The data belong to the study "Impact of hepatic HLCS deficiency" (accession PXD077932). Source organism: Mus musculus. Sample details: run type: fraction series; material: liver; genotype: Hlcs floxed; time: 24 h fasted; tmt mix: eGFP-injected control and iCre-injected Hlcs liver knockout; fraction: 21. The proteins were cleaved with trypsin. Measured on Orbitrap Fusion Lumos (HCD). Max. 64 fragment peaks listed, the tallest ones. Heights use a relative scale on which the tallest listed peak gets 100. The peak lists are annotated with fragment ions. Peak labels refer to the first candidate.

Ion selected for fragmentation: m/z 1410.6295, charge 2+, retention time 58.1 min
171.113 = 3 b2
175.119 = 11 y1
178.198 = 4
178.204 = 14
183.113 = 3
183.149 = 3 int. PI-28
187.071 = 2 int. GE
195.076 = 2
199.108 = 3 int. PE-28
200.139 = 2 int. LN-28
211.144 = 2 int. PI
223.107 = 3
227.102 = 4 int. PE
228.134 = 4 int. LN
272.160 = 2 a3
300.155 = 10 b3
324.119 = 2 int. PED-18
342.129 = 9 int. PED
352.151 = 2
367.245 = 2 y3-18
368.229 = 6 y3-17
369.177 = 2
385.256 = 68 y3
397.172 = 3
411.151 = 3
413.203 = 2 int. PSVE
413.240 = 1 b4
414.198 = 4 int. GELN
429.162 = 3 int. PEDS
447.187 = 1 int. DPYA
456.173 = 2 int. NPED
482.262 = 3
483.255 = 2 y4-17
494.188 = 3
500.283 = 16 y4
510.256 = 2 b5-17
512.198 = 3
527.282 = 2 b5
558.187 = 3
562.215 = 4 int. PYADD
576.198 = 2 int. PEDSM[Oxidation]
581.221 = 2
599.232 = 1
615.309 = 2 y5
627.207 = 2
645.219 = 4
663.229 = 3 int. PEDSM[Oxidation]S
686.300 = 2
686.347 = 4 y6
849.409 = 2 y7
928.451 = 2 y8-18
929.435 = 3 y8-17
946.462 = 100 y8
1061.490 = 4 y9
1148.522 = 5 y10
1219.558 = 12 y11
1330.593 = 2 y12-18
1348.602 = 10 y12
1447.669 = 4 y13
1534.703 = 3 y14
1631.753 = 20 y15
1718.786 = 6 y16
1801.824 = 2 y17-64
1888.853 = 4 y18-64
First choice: IGELNPEDSM[Oxidation]SPSVEASDPYADDPIR (probable, 95%)
Monoisotopic mass: 2819.2443 Da; Precursor error: +0.0 ppm; Matched intensity: 86%; Cleavages seen: 19 of 25; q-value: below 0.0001; Organism: Mus musculus; Precursor neutral mass: 2819.244 Da; Order not fixed by the main ion series: I1-G2, P6-M10, P24-I25